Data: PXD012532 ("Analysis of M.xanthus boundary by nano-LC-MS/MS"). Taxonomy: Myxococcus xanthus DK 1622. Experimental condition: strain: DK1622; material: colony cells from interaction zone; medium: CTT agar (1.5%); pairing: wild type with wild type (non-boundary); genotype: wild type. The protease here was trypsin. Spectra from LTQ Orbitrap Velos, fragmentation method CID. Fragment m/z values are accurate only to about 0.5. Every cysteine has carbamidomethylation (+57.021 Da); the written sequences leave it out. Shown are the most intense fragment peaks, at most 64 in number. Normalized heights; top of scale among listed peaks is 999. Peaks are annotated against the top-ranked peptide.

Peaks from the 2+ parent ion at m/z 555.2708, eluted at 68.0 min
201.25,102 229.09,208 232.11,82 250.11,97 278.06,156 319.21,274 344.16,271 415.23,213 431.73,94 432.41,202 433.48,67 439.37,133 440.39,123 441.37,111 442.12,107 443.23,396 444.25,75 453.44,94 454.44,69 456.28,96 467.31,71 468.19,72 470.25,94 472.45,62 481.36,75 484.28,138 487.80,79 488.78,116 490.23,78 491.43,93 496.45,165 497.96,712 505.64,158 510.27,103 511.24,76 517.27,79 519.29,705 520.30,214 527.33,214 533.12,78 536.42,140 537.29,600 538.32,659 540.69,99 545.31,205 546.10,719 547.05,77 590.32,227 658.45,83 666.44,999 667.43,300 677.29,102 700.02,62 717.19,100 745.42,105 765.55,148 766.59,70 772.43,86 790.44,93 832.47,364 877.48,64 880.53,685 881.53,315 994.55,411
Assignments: 472.45 y4, 658.45 y5, 745.42 y6, 832.47 y7, 278.06 b2, 994.55 b8, 497.96 b8^2+, 250.11 a2, 546.10 parent-H2O^2+
Putative peptide: NYSSWSLRP
Certainty: good
Other contenders: nothing close
Mods: none; Molecular formula: C50H72N14O15; Theoretical neutral mass: 1108.5302 Da; Bond coverage: 5 of 8; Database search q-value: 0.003; From protein: Glutathione S-transferase domain protein (MXAN_0874, Q1DDY8); Location: 12-20; Termini: one end was not made by the enzyme; Order taken from the database: N1-Y2, S6-R8